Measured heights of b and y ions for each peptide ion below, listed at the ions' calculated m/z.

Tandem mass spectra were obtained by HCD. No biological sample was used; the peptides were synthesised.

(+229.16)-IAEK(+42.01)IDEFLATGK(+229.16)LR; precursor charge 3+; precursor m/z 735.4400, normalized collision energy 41
175.119|380 y(1)
343.254|470 b(1)
357.223|310 b(4)²⁺
402.269|100 y(5)²⁺
414.291|290 b(2)
494.329|100 y(7)²⁺
543.334|549 b(3)
567.863|290 y(8)²⁺
632.385|430 y(9)²⁺
702.482|230 y(4)
713.440|999 b(4)
803.530|370 y(5)
826.524|280 b(5)
831.493|130 y(12)²⁺
874.567|509 y(6)
931.533|190 y(14)²⁺
941.551|689 b(6)
987.651|360 y(7)
1070.593|420 b(7)
1134.720|230 y(8)
1217.661|110 b(8)
1263.762|160 y(9)
1378.789|310 y(10)

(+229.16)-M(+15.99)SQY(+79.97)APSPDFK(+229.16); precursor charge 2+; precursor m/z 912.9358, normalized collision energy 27
376.276|290 y(1)
377.206|250 b(1)
464.238|80 b(2)
523.344|999 y(2)
592.296|100 b(3)
735.424|390 y(4)
822.456|30 y(5)
835.326|130 b(4)
906.363|320 b(5)
919.509|440 y(6)
990.546|160 y(7)
1090.448|150 b(7)
1233.575|50 y(8)
1302.527|340 b(9)
1361.634|20 y(9)
1448.666|140 y(10)

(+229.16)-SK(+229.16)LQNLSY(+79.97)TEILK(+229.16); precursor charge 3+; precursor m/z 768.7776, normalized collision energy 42
317.202|90 b(1)
337.734|170 b(2)²⁺
376.276|899 y(1)
394.276|140 b(3)²⁺
458.305|539 b(4)²⁺
489.360|699 y(2)
515.326|999 b(5)²⁺
571.869|310 b(6)²⁺
602.444|280 y(3)
615.385|310 b(7)²⁺
674.460|80 b(2)
731.486|140 y(4)
736.899|50 b(8)²⁺
832.534|140 y(5)
851.945|50 b(10)²⁺
915.603|50 b(4)
1029.646|80 b(5)
1075.564|30 y(6)
1142.730|20 b(6)
1162.596|30 y(7)
1229.762|10 b(7)
1275.680|10 y(8)

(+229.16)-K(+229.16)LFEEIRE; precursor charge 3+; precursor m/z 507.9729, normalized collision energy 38
148.060|40 y(1)
294.218|180 b(1)²⁺
304.162|30 y(2)
350.760|110 b(2)²⁺
417.246|509 y(3)
424.294|180 b(3)²⁺
488.815|420 b(4)²⁺
546.288|100 y(4)
553.337|999 b(5)²⁺
609.879|160 b(6)²⁺
675.331|70 y(5)
822.399|90 y(6)
935.483|90 y(7)
1105.666|10 b(5)

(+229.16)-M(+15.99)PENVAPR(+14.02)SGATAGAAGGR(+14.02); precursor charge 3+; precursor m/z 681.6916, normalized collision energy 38
189.135|170 y(1)
246.156|10 y(2)
303.178|30 y(3)
374.215|40 y(4)
377.206|300 b(1)
445.252|20 y(5)
502.273|100 y(6)
530.286|10 y(12)²⁺
573.310|100 y(7)
577.813|80 b(8)²⁺
578.813|90 y(13)²⁺
603.301|20 b(3)
614.331|90 y(14)²⁺
649.840|10 b(10)²⁺
663.865|60 y(15)²⁺
674.358|110 y(8)
717.344|90 b(4)
720.887|240 y(16)²⁺
735.882|10 b(12)²⁺
745.395|50 y(9)
785.408|50 y(17)²⁺
799.912|60 b(14)²⁺
802.417|150 y(10)
816.412|50 b(5)
833.935|999 y(18)²⁺
835.430|40 b(15)²⁺
870.949|20 b(16)²⁺
887.449|90 b(6)
889.449|230 y(11)
899.459|30 b(17)²⁺
927.970|30 b(18)²⁺

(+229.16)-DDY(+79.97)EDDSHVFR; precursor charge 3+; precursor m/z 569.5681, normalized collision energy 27
175.119|240 y(1)
279.661|400 y(4)²⁺
322.187|320 y(2)
323.177|999 y(5)²⁺
345.197|50 b(1)
380.690|719 y(6)²⁺
421.256|519 y(3)
438.204|270 y(7)²⁺
460.224|220 b(2)
502.725|50 y(8)²⁺
558.315|260 y(4)
624.240|120 y(9)²⁺
643.724|430 b(8)²⁺
645.347|180 y(5)
693.258|210 b(9)²⁺
703.254|190 b(3)
760.374|70 y(6)
766.793|120 b(10)²⁺
832.296|210 b(4)
875.401|90 y(7)
947.323|320 b(5)
1062.350|370 b(6)
1149.382|80 b(7)

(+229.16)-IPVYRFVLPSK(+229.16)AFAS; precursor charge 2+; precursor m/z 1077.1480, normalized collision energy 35
343.254|999 b(1)
539.375|90 b(3)
701.426|70 b(10)²⁺
702.439|80 b(4)
858.540|70 b(5)
880.055|310 b(11)²⁺
906.024|320 y(14)²⁺
915.574|380 b(12)²⁺
936.535|360 y(7)
989.108|440 b(13)²⁺
1024.627|310 b(14)²⁺
1049.619|120 y(8)
1217.761|190 b(8)
1295.756|80 y(10)
1811.042|280 y(14)

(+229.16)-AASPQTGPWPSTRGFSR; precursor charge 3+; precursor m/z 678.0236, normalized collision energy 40
175.119|430 y(1)
262.151|40 y(2)
301.207|270 b(1)
311.675|10 y(5)²⁺
362.198|30 y(6)²⁺
372.244|300 b(2)
409.219|30 y(3)
454.241|130 y(8)²⁺
459.276|999 b(3)
466.241|150 y(4)
547.281|20 y(9)²⁺
556.329|20 b(4)
595.807|70 y(10)²⁺
622.342|10 y(5)
624.318|110 y(11)²⁺
674.841|80 y(12)²⁺
684.388|280 b(5)
723.390|10 y(6)
738.871|30 y(13)²⁺
785.435|150 b(6)
787.397|230 y(14)²⁺
810.422|20 y(7)
812.426|20 b(14)²⁺
830.913|80 y(15)²⁺
842.457|380 b(7)
866.432|130 y(16)²⁺
885.960|20 b(15)²⁺
907.474|140 y(8)
929.476|140 b(16)²⁺
1093.554|20 y(9)
1125.589|30 b(9)
1190.607|40 y(10)
1247.628|30 y(11)
1348.676|20 y(12)

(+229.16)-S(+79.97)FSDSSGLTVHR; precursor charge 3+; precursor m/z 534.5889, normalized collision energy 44
156.593|30 y(2)²⁺
175.119|999 y(1)
206.127|20 y(3)²⁺
256.651|40 y(4)²⁺
312.178|260 y(2)
397.169|120 b(1)
411.246|230 y(3)
512.294|450 y(4)
625.378|60 y(5)
682.399|160 y(6)
746.296|100 b(4)
769.432|60 y(7)